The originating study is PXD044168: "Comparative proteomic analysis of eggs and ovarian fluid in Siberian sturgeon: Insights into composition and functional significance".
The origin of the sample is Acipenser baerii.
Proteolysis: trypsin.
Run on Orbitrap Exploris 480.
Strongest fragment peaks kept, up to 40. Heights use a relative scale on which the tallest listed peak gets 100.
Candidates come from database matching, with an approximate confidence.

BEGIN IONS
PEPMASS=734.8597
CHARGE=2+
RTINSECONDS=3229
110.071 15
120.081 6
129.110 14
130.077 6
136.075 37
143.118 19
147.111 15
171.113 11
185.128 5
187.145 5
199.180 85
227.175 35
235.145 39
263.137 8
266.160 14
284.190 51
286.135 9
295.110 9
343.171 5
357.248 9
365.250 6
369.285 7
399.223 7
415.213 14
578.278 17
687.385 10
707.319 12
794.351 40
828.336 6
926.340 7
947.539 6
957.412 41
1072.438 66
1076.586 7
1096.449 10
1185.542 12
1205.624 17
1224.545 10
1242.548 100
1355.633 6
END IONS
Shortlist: {"LLGLDYSEYMHK": "99%"}
Mods: none
Precursor error: -1.3 ppm
Bonds covered: 10 of 11
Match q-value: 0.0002
Measured neutral mass: 1467.705 Da
What each peak is:
110.07 → imm H
136.08 → imm Y
143.12 → internal LG-CO
147.11 → y1
171.11 → internal LG
199.18 → a2
227.18 → b2
266.16 → y2-H2O
295.11 → internal YM
399.22 → internal LGLD
415.21 → y3
578.28 → y4
707.32 → y5
794.35 → y6
957.41 → y7
1072.44 → y8
1185.54 → b10
1224.55 → y10-H2O
1242.55 → y10
1355.63 → y11